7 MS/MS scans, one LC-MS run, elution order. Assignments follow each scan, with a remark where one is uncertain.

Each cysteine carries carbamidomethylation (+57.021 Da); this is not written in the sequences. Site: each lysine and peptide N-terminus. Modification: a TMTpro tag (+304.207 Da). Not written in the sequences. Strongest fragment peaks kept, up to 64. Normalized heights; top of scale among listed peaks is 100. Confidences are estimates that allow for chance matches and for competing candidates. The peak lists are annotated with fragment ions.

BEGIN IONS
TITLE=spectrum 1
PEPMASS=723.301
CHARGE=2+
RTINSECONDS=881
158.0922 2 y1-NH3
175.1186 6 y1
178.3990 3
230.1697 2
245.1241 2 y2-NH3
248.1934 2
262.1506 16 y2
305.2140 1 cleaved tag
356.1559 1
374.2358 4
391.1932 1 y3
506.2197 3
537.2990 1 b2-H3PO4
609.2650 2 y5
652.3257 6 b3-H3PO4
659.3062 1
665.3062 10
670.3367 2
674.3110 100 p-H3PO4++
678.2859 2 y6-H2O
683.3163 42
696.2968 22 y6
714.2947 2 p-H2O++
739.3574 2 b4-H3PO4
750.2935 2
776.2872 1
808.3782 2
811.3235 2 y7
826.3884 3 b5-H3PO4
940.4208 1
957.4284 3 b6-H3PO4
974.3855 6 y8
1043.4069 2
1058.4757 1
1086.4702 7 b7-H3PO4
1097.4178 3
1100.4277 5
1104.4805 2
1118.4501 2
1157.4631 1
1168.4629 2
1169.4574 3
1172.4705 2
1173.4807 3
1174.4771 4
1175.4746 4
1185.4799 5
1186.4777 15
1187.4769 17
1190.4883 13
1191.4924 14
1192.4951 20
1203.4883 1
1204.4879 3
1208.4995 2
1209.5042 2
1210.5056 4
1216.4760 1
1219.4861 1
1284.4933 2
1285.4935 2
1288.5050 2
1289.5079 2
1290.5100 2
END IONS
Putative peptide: S[+79.9663]YDSSMESR (confidence 0.99)
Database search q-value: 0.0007

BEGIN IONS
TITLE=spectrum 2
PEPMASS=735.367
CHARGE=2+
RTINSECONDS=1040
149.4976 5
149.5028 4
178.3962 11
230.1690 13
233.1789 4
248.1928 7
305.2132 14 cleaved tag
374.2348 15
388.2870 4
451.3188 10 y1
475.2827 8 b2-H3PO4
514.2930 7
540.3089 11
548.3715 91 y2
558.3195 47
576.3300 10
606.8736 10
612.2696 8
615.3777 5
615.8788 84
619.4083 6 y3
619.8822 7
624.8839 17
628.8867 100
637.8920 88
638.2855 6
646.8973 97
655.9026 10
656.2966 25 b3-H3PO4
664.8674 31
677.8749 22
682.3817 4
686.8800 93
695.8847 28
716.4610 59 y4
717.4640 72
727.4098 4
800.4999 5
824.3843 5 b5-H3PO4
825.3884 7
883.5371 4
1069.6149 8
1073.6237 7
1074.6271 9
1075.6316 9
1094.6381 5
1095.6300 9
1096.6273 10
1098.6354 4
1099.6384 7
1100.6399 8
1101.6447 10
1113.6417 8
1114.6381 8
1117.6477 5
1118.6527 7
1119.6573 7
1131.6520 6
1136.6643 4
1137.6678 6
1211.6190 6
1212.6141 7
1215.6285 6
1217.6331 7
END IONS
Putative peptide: S[+79.9663]TT[+79.9663]PAPK (confidence 0.90) / ST[+79.9663]T[+79.9663]PAPK (confidence 0.10)
The doubt is over which residue is modified.

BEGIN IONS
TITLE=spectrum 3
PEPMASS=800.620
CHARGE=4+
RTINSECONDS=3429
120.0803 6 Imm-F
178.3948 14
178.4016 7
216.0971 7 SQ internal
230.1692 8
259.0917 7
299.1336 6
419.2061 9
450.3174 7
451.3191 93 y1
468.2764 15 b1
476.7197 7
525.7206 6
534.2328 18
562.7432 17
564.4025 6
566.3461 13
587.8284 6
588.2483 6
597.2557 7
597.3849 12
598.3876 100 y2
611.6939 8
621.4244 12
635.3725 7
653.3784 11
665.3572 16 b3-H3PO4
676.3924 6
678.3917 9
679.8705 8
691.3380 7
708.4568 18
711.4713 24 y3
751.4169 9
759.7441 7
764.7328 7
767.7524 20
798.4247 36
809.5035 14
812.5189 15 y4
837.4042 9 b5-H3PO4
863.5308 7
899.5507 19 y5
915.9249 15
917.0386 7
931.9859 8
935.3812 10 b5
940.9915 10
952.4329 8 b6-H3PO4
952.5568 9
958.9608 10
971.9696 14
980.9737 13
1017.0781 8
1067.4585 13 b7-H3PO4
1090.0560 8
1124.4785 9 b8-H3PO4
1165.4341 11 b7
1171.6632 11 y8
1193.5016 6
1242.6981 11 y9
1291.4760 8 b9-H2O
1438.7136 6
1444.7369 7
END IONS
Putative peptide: YS[+79.9663]QGDDDGSSSSGGSSVAGSQSTLFK (confidence 0.99)
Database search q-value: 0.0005

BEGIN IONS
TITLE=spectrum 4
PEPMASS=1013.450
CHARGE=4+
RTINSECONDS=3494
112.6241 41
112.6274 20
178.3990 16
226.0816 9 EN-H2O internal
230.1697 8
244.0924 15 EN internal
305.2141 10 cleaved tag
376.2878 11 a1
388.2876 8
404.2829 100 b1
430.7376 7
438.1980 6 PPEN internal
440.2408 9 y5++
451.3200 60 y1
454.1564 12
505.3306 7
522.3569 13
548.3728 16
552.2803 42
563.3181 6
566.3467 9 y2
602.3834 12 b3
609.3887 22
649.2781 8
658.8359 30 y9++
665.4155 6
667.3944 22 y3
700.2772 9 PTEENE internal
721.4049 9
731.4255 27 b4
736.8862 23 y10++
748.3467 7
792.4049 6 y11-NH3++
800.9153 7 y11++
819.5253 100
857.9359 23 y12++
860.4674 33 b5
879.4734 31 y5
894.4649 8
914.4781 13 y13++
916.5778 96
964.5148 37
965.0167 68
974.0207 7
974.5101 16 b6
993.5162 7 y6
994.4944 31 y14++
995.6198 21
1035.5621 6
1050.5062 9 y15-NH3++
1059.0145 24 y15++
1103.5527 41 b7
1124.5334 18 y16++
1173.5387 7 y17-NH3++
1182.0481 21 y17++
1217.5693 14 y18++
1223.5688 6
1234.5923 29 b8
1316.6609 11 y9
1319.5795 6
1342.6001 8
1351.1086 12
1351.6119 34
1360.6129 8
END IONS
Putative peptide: VPTEENEMSS[+79.9663]EADMECLNQRPPENPDTDK (confidence 0.60) / VPTEENEMS[+79.9663]SEADMECLNQRPPENPDTDK (confidence 0.35)
The doubt is over which residue is modified.

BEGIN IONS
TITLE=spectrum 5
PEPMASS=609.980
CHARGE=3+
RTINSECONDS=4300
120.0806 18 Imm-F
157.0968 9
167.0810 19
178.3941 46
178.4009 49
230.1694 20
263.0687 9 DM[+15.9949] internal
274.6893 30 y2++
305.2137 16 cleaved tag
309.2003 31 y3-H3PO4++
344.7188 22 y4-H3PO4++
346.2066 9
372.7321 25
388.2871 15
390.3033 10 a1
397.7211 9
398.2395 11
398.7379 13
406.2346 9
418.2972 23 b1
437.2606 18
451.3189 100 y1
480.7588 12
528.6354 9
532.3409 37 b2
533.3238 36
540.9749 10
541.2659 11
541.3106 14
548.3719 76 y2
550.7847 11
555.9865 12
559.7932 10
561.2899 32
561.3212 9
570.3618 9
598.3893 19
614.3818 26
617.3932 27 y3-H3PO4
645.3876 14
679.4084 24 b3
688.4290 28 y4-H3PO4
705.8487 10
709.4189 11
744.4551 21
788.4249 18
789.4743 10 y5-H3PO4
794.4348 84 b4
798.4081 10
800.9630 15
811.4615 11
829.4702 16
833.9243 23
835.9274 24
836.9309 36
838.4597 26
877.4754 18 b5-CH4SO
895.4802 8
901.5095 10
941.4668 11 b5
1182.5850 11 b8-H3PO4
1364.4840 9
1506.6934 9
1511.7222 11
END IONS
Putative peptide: LNFDM[+15.9949]TAS[+79.9663]PK (confidence 0.99)

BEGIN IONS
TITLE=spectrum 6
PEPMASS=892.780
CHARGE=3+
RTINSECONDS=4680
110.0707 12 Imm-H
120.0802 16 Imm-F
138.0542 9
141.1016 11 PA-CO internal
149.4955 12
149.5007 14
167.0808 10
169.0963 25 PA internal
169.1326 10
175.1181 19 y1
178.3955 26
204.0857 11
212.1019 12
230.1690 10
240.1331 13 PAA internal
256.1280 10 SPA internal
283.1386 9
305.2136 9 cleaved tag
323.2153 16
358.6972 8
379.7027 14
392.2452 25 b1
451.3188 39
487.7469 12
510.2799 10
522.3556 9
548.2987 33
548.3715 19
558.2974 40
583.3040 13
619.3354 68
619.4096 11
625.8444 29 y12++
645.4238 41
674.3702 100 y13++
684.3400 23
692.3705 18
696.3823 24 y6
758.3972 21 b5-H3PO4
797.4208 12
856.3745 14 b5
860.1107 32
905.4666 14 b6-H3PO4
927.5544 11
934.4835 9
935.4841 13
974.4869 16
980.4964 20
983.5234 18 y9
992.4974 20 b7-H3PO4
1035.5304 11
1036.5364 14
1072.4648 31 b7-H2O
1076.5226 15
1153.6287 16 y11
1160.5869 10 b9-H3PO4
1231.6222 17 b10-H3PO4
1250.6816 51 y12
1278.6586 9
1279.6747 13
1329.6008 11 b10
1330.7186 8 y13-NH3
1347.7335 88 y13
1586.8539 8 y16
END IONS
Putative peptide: SPS[+79.9663]AEFSPAAPPGISSIHSPSLR (confidence 0.90) / S[+79.9663]PSAEFSPAAPPGISSIHSPSLR (confidence 0.10)
The doubt is over which residue is modified.
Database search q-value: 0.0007

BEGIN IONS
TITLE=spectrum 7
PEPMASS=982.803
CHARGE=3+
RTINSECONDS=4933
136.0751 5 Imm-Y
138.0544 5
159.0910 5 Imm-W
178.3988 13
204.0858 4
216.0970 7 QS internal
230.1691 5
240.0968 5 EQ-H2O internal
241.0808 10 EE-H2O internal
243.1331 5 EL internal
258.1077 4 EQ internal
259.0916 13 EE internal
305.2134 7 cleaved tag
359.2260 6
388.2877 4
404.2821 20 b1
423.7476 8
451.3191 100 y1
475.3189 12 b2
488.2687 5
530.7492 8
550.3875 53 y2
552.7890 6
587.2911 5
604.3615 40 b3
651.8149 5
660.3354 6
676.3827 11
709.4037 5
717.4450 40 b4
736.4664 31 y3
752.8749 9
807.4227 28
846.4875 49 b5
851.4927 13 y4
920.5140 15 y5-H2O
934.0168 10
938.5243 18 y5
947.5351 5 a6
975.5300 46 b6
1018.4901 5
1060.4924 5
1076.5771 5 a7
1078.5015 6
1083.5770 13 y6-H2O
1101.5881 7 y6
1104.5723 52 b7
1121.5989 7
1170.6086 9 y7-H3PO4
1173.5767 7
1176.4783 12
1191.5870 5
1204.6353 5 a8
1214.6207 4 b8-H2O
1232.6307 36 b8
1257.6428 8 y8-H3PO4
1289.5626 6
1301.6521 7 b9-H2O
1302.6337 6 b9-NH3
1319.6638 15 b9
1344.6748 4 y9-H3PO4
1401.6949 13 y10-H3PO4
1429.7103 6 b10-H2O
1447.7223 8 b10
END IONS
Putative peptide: VAELEEEQSQGSSS[+79.9663]YSDWVK (confidence 0.50) / VAELEEEQSQGSSSYS[+79.9663]DWVK (confidence 0.40) / VAELEEEQSQGSS[+79.9663]SYSDWVK (confidence 0.10)
The doubt is over which residue is modified.

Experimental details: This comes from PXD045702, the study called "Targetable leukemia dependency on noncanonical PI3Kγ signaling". The sample material stems from Homo sapiens. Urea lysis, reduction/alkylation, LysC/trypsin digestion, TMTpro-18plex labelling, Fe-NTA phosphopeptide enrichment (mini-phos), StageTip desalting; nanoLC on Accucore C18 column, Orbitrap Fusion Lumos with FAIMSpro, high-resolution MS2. The digest was prepared with trypsin. Measured on Orbitrap Fusion Lumos (HCD).